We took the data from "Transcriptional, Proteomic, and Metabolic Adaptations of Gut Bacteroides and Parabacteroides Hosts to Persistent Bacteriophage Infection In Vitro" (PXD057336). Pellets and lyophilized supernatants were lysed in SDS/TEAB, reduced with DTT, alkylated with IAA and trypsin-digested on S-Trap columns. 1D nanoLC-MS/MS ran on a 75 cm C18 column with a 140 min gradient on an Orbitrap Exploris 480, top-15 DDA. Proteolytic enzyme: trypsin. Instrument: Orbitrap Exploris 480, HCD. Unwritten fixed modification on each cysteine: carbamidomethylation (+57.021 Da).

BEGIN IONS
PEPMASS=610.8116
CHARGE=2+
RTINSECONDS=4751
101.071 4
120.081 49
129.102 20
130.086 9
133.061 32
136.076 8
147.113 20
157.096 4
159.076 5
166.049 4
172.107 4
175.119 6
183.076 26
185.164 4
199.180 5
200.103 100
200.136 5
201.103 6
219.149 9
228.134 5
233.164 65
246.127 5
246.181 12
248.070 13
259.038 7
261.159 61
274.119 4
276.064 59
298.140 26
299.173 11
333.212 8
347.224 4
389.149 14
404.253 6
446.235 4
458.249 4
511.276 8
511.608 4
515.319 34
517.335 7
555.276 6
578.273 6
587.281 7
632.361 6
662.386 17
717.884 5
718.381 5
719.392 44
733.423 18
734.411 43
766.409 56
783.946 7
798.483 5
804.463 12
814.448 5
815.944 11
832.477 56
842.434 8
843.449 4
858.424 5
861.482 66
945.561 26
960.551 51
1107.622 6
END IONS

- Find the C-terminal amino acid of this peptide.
  Lysine [K].

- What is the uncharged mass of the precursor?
  The m/z less the proton mass (1.00728), all multiplied by 2, is 1219.609 Da.

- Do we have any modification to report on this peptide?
  None to report.

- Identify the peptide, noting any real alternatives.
  DCIISDIASVK (99%)

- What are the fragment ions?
  y1+ = 147.113 | y2+ = 246.181 | y3+ = 333.212 | y4+ = 404.253 | y5+ = 517.335 | y6+ = 632.361 | y7+ = 719.392 | y8+ = 832.477 | y9+ = 945.561 | b2+ = 276.064 | b3+ = 389.149 | y1-H2O+ = 129.102 | y1-NH3+ = 130.086 | a2+ = 248.070
Looks chimeric with: IFVGAAFPATVK, 2+, precursor 610.85. Ions: b2+ = 261.159 | y5+ = 515.319 | y6+ = 662.386 | y7+ = 733.423 | y8+ = 804.463 | y9+ = 861.482 | y10+ = 960.551 | y11+ = 1107.622